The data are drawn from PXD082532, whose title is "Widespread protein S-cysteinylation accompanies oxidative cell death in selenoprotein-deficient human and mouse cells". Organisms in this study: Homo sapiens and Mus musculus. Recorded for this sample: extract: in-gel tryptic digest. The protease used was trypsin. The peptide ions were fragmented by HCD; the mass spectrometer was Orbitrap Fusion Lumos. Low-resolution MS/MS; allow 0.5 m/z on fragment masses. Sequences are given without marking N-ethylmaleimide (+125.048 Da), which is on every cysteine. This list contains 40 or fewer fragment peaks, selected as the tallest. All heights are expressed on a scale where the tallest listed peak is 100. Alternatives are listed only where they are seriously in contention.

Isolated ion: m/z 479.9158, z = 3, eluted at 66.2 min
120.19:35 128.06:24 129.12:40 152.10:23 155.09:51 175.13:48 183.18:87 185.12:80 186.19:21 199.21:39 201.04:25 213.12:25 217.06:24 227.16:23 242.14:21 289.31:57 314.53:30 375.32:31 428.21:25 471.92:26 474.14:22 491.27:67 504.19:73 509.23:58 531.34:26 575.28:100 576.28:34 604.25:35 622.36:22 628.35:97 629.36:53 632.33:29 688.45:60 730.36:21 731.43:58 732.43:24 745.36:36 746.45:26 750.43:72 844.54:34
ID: (ac)-HDITLQLAEAER
Estimated confidence: 0.80
Competing matches: something unlisted - 0.20
Peak labels: 175.13: y1, 375.32: y3, 504.19: y4, 575.28: y5, 688.45: y6, 509.23: b4, 622.36: b5, 750.43: b6, 632.33: b11(2+), 491.27: b4-H2O, 152.10: a1, 474.14: precursor-H2O(3+), 576.28: y5 isotope